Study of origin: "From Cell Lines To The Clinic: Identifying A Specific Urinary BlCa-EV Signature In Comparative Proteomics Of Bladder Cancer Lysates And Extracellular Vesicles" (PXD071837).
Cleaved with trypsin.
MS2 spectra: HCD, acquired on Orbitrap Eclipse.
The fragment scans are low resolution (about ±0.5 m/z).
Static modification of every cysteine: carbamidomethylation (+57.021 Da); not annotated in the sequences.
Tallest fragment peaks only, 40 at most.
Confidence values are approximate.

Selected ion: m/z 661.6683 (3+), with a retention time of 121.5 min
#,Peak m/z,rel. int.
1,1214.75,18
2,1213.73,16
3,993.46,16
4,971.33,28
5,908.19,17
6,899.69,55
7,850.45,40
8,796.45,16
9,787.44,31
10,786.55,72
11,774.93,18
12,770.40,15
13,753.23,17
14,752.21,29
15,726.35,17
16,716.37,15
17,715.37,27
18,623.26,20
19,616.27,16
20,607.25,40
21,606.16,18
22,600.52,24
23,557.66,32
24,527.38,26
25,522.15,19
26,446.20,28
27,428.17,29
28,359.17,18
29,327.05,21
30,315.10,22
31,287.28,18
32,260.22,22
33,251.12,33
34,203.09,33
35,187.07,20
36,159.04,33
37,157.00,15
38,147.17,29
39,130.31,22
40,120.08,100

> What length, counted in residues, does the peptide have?
17 residues in total.

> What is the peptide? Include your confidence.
{"FMWGTFPGCLADQLVLK": 0.99}

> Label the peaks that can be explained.
120.08  immonium F
147.17  y1+
159.04  immonium W
251.12  a2+
260.22  y2+
359.17  y3+
522.15  b4+
600.52  y5+
607.25  y11++
623.26  b5+
715.37  y6+
716.37  y6+ isotope
770.40  b6+
786.55  y7+
787.44  y7+ isotope
899.69  y8+
1213.73  y11+

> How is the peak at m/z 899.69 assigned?
At m/z 899.69: y8+, corresponding to the last 8 residues (LADQLVLK), charge 1+.

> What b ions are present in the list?
b4, b5 and b6.

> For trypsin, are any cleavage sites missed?
No missed cleavages.

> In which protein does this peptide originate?
Small ribosomal subunit protein uS3m (MRPS24, Q96EL2), residues 95 to 111.